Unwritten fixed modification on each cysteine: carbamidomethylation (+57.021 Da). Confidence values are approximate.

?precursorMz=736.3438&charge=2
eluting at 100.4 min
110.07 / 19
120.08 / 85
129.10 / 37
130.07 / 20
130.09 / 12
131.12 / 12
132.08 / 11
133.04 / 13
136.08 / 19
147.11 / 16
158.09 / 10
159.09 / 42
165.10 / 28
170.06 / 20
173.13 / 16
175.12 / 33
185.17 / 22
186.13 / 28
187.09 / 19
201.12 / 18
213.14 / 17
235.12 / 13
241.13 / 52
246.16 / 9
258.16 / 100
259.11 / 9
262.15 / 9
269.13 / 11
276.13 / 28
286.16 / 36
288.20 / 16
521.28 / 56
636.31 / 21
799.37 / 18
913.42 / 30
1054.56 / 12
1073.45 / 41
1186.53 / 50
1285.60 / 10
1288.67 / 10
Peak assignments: y1 (175.12); y2 (246.16); y4 (521.28); y5 (636.31); y6 (799.37); y7 (913.42); y8 (1073.45); y9 (1186.53); y10 (1285.60); b2 (286.16); y1-NH3 (158.09); a2 (258.16); int. FQ (276.13); immonium F (120.08); immonium C(cam) (133.04); immonium Y (136.08); immonium W (159.09)
Peptide matches:
1. WVLCNYDFQAR | high
Elemental formula: C67H94N18O18S
Explained intensity: 58%
Backbone bonds with an ion: 9 of 10
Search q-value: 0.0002
Organism: Mus musculus
Precursor neutral mass: 1470.673 Da
Residues whose order the peaks leave open: F8-Q9

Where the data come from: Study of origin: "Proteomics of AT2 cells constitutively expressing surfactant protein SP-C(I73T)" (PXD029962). Sample source (organism): Mus musculus. The sample: strain: C57BL/6J; material: isolated lung alveolar type 2 cells; genotype: Sftpc I73T knock-in with Emc3 deletion in AT2 cells (I73T/CreERT;Emc3 flox/flox). The proteins underwent trypsin digestion. Acquisition: HCD on Q Exactive HF.